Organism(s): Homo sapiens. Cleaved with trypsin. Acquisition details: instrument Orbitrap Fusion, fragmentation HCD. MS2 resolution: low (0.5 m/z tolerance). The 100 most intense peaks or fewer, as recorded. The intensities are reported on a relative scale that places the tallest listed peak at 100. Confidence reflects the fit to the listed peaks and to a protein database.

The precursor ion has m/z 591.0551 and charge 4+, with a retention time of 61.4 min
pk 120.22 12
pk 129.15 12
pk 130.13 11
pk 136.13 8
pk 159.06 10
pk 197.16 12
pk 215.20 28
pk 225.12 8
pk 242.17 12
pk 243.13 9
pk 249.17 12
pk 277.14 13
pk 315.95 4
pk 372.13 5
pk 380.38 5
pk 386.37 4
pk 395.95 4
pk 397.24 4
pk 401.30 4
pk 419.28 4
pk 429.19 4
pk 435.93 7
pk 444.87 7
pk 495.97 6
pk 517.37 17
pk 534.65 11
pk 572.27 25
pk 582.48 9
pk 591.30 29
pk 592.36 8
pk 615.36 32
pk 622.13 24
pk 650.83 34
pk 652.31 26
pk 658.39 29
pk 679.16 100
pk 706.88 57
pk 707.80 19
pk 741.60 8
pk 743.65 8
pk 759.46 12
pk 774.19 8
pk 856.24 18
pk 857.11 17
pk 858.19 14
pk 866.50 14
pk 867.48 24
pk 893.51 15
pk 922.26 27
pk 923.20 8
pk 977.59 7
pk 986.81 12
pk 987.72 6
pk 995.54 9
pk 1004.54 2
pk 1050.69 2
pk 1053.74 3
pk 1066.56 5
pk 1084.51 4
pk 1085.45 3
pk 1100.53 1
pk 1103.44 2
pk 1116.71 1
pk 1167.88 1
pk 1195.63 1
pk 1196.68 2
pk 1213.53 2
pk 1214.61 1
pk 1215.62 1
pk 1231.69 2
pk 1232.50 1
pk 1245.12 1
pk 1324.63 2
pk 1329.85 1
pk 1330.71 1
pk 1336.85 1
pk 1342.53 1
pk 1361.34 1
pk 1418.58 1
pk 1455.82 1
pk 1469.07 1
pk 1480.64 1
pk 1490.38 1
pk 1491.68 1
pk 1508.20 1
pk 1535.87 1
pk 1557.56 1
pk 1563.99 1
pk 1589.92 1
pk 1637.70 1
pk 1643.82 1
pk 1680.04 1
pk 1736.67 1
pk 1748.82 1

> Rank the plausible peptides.
ELFEELDRPAASDEELTRLK (0.99)

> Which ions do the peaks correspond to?
  120.22 imm. F
  129.15 y1-H2O
  215.20 a2
  225.12 b2-H2O
  242.17 y2-H2O
  315.95 y5^2
  372.13 b3-H2O
  380.38 y6^2
  444.87 y7^2
  495.97 y13^3
  517.37 y4
  534.65 y14^3
  572.27 y15^3 or y10-H2O^2
  615.36 y16^3
  658.39 y17^3
  706.88 y18^3
  741.60 y6-H2O
  743.65 y13^2
  759.46 y6
  866.50 b15^2
  922.26 y16^2
  977.59 y17-H2O^2
  986.81 y17^2
  1004.54 a8

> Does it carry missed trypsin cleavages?
Uncut after R18; total 1.

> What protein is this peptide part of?
Probable ATP-dependent RNA helicase DHX37 (DHX37, Q8IY37), residues 811 to 830.

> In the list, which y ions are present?
y4, y5, y6, y7, y13, y14, y16, y17 and y18.

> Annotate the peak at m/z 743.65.
m/z 743.65 is identified as y13^2, representing the last 13 residues (RPAASDEELTRLK), charge 2+.